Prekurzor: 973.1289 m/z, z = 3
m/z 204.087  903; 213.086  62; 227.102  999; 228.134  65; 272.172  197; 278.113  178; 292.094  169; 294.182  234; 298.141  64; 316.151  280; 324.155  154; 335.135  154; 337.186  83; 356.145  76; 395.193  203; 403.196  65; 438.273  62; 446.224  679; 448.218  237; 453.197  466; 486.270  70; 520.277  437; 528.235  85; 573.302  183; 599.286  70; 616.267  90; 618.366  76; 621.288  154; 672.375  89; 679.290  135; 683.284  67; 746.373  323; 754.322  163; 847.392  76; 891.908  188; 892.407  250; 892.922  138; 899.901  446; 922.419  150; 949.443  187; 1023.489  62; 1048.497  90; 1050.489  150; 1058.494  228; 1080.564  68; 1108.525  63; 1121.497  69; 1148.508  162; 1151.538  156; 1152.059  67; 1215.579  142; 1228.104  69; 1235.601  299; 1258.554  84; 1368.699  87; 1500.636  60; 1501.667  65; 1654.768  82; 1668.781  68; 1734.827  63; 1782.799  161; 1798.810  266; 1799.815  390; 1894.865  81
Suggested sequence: IGYNPASVAFVPISGWHGDNM[Oxidation]LEPSDK
Estimated probability: 90%
Modifications: oxidation on M21; Molecular formula: C131H193N33O41S
Peak annotations: 335.135 (int. GYN), 446.224 (y4), 448.218 (b4), 528.235 (b5-17), 573.302 (int. PASVAF), 599.286 (b6-17), 899.901 (y16^2), 949.443 (y8), 1058.494 (y19^2), 1121.497 (y10), 1151.538 (y21^2), 1235.601 (y23^2), 1258.554 (y11), 1501.667 (y13), 1798.810 (y16), 1799.815 (y16 M+1)

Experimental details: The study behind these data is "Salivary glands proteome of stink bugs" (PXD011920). Sample details: material: salivary glands (mature females); extract: soluble protein, trypsin digest. Digestion was done with trypsin. Data acquired on Q Exactive Plus.